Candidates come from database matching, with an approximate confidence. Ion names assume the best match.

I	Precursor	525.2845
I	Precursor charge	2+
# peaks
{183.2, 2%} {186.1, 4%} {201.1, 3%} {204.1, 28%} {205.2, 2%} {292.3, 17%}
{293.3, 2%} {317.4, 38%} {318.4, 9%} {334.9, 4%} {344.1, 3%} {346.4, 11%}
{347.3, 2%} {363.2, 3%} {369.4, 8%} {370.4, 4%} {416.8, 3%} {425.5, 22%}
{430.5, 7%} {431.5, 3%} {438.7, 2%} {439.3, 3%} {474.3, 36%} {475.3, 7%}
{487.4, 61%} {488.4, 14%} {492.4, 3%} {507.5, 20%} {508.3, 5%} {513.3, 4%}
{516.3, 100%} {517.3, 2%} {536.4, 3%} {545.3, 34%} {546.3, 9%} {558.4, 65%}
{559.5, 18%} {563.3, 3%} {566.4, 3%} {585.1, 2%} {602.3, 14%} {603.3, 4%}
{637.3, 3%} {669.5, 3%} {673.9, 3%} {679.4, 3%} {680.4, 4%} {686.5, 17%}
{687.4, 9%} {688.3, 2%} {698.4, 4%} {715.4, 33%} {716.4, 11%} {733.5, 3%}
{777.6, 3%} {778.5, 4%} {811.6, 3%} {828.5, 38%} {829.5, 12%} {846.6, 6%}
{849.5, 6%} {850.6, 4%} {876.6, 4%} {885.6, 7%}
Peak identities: [(204.1, "y2 +GK"), (317.4, "y3 +L"), (430.5, "y4 +L"), (487.4, "y5 +G"), (558.4, "y6 +A"), (686.5, "y7 +Q"), (849.5, "y8 +Y"), (425.5, "y8²⁺"), (201.1, "b2 +EA"), (492.4, "b4 +YQ"), (563.3, "b5 +A"), (733.5, "b7 +GL"), (846.6, "b8 +L"), (186.1, "y2-H2O"), (669.5, "y7-NH3"), (183.2, "b2-H2O"), (346.4, "b3-H2O"), (474.3, "b4-H2O"), (545.3, "b5-H2O"), (602.3, "b6-H2O"), (715.4, "b7-H2O"), (828.5, "b8-H2O"), (885.6, "b9-H2O"), (516.3, "precursor-H2O²⁺"), (431.5, "y4 13C"), (488.4, "y5 13C"), (559.5, "y6 13C"), (687.4, "y7 13C"), (850.6, "y8 13C")]
Ranking:
1) EAYQAGLLGK [99%]
Modified residues: none
Elemental formula: C47H76N12O15
Theoretical neutral mass: 1048.5553 Da
Mass error: -0.8 ppm
Share of listed intensity explained: 77%
Backbone bonds with an ion: 7 of 9
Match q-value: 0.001

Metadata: Organisms in this study: Bathymodiolus thermophilus and Bathymodiolus azoricus. Experimental condition: material: gill tissue. enzyme=trypsin. The fragment scans are low resolution (about ±0.5 m/z).